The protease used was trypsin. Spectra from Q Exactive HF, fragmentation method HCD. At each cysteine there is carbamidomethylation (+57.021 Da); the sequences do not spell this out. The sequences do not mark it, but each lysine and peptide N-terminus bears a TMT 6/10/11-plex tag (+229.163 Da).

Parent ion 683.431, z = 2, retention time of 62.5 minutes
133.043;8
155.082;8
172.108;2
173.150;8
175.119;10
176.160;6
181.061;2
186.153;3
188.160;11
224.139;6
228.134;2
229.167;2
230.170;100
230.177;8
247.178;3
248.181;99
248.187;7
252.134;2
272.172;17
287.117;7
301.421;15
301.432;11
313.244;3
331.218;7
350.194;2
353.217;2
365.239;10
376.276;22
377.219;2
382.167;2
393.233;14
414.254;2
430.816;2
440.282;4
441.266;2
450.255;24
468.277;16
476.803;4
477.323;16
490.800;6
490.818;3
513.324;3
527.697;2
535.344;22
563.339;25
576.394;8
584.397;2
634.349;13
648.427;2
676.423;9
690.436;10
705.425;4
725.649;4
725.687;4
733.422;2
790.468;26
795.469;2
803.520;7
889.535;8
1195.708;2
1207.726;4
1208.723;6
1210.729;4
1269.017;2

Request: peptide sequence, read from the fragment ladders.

Precursor m/z 683.431, charge 2+, neutral mass 1364.847 Da.

y series, reading in from the C-terminus, initial value water plus a proton (19.018):
y1 376.276: +357.258 = K(+229.16)
y2 477.323: +101.047 = T
y3 576.394: +99.071 = V
y4 690.436: +114.042 = N
y5 803.520: +113.084 = L/I
Remaining mass between the last y ion and MH+: 562.33 = an open gap

From a start of one proton (1.007), the b ions read from the N-terminal end:
b1 393.233: +392.226 = Y with the terminal +229.16
b2 450.255: +57.022 = G
b3 563.339: +113.084 = L/I
b4 676.423: +113.084 = L/I
b5 790.468: +114.045 = N
b6 889.535: +99.067 = V
Final b -> MH+ less water: 458.31 = a gap that could be K(+229.16) + T

The spectrum matches YGLLNVTK, whose calculated mass is 1364.843 Da. Telling L from I takes more than these masses.

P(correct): 99%
Annotation: 230.170 is whole tag | 790.468 is b_5+ | 563.339 is b_3+ | 450.255 is b_2+ | 376.276 is y_1+ | 535.344 is a_3+ | 477.323 is y_2+ | 393.233 is b_1+ | 365.239 is a_1+ | 690.436 is y_4+ | 676.423 is b_4+ | 889.535 is b_6+ | 576.394 is y_3+ | 803.520 is y_5+ | 648.427 is a_4+